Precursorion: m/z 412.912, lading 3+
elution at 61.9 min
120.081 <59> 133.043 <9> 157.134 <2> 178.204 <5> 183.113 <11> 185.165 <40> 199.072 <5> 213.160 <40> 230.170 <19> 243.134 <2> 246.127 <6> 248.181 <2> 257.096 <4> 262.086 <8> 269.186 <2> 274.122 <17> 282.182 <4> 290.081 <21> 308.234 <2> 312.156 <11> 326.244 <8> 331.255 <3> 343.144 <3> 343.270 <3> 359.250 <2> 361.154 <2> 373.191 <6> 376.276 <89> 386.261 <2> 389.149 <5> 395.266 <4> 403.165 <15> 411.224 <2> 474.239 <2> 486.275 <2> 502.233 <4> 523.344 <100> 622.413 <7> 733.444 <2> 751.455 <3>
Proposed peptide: LVLC(cam)EVFK(tmt)
Match probability: 99%
Modifications: carbamidomethylation on C4 and a TMT 6/10/11-plex tag on K8 | Calculated monoisotopic mass: 1235.7151 Da | Backbone bonds with an ion: 6 of 7
Peak identities: 120.081: immonium F, 133.043: immonium C(cam), 185.165: a2, 213.160: b2, 230.170: whole tag, 246.127: int(LC(cam)-CO), 262.086: int(C(cam)E-CO), 274.122: int(LC(cam)), 290.081: int(C(cam)E), 308.234: b3-H2O, 326.244: b3, 359.250: y1-NH3, 373.191: int(VLC(cam)), 376.276: y1, 389.149: int(C(cam)EV), 403.165: int(LC(cam)E), 486.275: b4, 502.233: int(VLC(cam)E), 523.344: y2, 622.413: y3, 733.444: y4-H2O, 751.455: y4

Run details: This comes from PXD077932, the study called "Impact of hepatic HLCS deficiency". The sample is from Mus musculus. Sample details: run type: fraction series; material: liver; genotype: Hlcs floxed; time: 24 h fasted; tmt mix: eGFP-injected control and iCre-injected Hlcs liver knockout; fraction: 6. Protein cleavage by trypsin. Instrument: Orbitrap Fusion Lumos (fragmentation by HCD).